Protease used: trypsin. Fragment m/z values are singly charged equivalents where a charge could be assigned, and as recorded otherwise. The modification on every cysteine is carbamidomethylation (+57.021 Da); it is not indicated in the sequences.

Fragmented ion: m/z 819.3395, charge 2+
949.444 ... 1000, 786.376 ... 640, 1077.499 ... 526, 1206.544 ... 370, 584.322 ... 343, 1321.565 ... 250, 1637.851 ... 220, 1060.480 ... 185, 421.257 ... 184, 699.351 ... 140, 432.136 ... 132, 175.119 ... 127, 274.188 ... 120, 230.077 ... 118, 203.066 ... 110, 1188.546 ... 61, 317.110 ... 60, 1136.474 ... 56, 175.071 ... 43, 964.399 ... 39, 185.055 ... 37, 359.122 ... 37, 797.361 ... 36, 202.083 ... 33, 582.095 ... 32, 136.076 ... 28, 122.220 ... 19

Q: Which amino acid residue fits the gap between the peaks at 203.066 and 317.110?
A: With a residue mass of 114.043, asparagine (N) matches the gap of 114.044.

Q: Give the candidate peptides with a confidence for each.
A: DSNDEQYSDYFVR - 99%

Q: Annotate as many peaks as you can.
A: 175.119 y_1; 274.188 y_2; 421.257 y_3; 584.322 y_4; 699.351 y_5; 786.376 y_6; 949.444 y_7; 1077.499 y_8; 1206.544 y_9; 1321.565 y_10; 203.066 b_2; 317.110 b_3; 432.136 b_4; 1060.480 y_8-NH3; 1188.546 y_9-H2O; 185.055 b_2-H2O; 175.071 a_2; 202.083 internal SN; 230.077 internal ND; 359.122 internal NDE; 136.076 imm Y

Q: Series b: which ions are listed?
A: b2, b3 and b4.